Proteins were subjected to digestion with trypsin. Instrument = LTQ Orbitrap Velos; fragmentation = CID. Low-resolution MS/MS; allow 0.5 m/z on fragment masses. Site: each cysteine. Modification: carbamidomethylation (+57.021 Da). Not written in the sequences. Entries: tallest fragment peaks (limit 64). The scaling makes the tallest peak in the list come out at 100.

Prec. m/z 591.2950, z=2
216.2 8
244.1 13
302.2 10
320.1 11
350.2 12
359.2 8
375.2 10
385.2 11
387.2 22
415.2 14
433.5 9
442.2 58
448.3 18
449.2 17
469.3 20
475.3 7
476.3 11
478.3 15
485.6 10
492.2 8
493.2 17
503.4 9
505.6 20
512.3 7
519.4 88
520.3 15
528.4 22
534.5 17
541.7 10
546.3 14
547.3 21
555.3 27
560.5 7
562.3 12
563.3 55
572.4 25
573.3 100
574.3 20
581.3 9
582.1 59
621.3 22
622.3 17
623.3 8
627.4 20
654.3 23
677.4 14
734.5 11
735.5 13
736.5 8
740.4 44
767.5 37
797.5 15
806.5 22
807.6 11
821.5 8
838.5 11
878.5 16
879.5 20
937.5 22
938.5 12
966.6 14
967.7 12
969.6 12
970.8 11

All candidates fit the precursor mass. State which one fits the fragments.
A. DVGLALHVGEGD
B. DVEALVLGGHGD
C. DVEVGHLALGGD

Final answer: B, DVEALVLGGHGD. Per candidate, the matched b and y ions number 5 for A, 12 for B and 4 for C.

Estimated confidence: near certain
Fragment ions: 385.2 y4; 442.2 y5; 555.3 y6; 654.3 y7; 767.5 y8; 838.5 y9; 415.2 b4; 528.4 b5; 627.4 b6; 740.4 b7; 797.5 b8; 475.3 y10-H2O^2; 387.2 a4; 582.1 precursor-H2O^2